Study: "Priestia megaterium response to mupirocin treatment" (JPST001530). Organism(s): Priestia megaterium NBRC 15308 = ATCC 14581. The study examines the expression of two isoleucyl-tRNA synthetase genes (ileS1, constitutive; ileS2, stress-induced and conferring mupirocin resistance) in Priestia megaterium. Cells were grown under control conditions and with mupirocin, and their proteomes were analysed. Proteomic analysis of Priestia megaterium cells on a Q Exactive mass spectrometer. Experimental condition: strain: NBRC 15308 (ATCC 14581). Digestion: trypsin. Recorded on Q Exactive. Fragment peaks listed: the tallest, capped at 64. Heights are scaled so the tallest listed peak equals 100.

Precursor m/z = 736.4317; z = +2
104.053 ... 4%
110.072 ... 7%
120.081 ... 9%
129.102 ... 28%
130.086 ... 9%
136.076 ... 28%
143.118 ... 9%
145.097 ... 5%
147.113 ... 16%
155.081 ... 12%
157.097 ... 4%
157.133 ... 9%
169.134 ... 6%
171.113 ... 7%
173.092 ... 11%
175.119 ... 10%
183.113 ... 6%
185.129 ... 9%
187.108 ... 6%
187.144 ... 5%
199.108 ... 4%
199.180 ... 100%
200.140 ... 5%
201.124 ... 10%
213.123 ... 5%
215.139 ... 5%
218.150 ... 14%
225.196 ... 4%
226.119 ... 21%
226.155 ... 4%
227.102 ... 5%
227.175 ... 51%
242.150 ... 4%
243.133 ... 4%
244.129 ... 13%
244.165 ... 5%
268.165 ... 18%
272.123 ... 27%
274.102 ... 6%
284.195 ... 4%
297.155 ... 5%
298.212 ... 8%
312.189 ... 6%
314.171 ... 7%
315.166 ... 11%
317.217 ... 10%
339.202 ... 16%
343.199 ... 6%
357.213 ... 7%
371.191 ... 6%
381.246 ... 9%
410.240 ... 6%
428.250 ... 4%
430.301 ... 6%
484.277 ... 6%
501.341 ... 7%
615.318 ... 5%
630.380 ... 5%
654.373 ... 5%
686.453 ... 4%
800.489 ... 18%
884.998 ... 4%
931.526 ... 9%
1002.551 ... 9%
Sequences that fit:
- IIATAAMGIEALVAK	98%
Chemical formula: C66H118N16O19S
Calculated mass: 1470.8480 Da
Intensity explained: 67%
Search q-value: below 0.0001
Source protein: Methyltransferase small domain protein (BG04_3733, A0A0B6ASQ2)
Organism: Priestia megaterium
Neutral mass: 1470.849 Da
Fragment matches:
147.113,y(1)
218.150,y(2)
317.217,y(3)
430.301,y(4)
501.341,y(5)
630.380,y(6)
800.489,y(8)
931.526,y(9)
1002.551,y(10)
227.175,b(2)
298.212,b(3)
129.102,y(1)-H2O
130.086,y(1)-NH3
200.140,y(2)-H2O
201.124,y(2)-NH3
381.246,b(4)-H2O
199.180,a(2)
143.118,internal GI-CO
145.097,internal AT-CO
155.081,internal AT-H2O
157.133,internal IA-CO
171.113,internal GI
173.092,internal AT
185.129,internal IA
215.139,internal IE-CO
226.119,internal ATA-H2O
243.133,internal IE
244.129,internal ATA
284.195,internal ALV
314.171,internal IEA
315.166,internal ATAA
357.213,internal IATA
371.191,internal GIEA
104.053,imm M